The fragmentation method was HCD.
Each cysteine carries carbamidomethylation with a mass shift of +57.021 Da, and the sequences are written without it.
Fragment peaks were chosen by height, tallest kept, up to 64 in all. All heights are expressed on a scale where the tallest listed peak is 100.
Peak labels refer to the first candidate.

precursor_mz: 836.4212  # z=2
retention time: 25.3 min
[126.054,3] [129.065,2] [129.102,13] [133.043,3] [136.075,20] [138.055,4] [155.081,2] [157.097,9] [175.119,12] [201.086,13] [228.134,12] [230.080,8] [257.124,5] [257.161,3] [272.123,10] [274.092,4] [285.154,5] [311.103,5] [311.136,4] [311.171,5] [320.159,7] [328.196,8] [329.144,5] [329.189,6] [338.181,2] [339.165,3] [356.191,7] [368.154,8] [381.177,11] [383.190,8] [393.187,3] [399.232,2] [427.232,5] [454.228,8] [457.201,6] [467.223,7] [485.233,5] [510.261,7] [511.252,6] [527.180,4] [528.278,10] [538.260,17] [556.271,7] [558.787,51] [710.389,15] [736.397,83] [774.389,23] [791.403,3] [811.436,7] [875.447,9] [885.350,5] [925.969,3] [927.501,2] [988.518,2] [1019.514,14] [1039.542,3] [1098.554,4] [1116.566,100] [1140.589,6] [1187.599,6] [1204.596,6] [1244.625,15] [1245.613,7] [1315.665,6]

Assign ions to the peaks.
175.119,y(1)
338.181,y(2)
736.397,y(6)
1019.514,y(9)
510.261,y(9)^2+
1116.566,y(10)
558.787,y(10)^2+
1187.599,y(11)
1244.625,y(12)
1315.665,y(13)
157.097,b(2)
228.134,b(3)
485.233,b(6)
556.271,b(7)
1098.554,y(10)-18
339.165,b(4)-18
467.223,b(6)-18
538.260,b(7)-18
129.102,a(2)
528.278,a(7)
129.065,internal AG
201.086,internal AE
272.123,internal AEA
329.144,internal AEAG
381.177,internal PPAD
136.075,immonium Y

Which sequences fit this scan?
GVAEAGAPPADPSTLYR, firm, 99%

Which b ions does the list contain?
b2, b3, b6 and b7.

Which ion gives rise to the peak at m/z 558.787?
m/z: 558.787 | Ion: y(10)^2+ | Description: the last 10 residues (PPADPSTLYR), charge 2+

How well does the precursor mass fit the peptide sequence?
The calculated m/z is 836.4205, so the error is +0.9 ppm.